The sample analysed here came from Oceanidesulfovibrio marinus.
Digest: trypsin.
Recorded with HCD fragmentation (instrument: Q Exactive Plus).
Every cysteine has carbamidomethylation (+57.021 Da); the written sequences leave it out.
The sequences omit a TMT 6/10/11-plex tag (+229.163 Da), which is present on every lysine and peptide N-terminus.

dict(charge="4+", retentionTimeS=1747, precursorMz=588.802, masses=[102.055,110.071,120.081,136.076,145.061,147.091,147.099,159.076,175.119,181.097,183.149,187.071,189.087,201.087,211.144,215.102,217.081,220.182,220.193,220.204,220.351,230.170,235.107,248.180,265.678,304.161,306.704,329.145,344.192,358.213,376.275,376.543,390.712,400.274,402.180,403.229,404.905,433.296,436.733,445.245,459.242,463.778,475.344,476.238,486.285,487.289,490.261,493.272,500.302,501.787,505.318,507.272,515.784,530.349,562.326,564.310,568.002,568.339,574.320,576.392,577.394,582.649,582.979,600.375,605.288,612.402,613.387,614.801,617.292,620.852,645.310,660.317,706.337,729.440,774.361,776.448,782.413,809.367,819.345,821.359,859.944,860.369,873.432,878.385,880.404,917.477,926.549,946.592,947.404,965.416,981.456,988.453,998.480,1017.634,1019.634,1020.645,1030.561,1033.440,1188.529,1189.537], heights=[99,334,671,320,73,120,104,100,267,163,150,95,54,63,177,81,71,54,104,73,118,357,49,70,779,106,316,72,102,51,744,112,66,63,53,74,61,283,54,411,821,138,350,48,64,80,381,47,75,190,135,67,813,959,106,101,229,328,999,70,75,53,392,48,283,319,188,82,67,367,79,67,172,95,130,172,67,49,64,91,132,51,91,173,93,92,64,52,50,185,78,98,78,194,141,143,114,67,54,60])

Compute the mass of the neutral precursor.
The calculation (m/z − 1.00728) × 4 returns 2351.179 Da.

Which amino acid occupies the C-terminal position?
Arginine (R).

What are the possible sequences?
{"VAHENHIPLFSGDTDSVER": "99%"}

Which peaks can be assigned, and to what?
imm E (102.055); imm H (110.071); imm F (120.081); y1 (175.119); tag ion (230.170); y2 (304.161); b7^3 (344.192); int. PLF (358.213); b8^3 (376.543); b5^2 (390.712); b2 (400.274); y7-H2O^2 (402.180); y3 (403.229); int. PLFS (445.245); b6^2 (459.242); y4 (490.261); b7-NH3^2 (507.272); b7^2 (515.784); b8^2 (564.310); y5 (605.288); int. PLFSGD (617.292); b9^2 (620.852); y6 (706.337); y7 (821.359); y8-H2O (860.369); y8 (878.385); b6 (917.477); y9-H2O (947.404); y9 (965.416); b7 (1030.561)

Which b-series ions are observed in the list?
b2, b5, b6, b7, b8 and b9.

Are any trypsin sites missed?
Missed cleavages: none.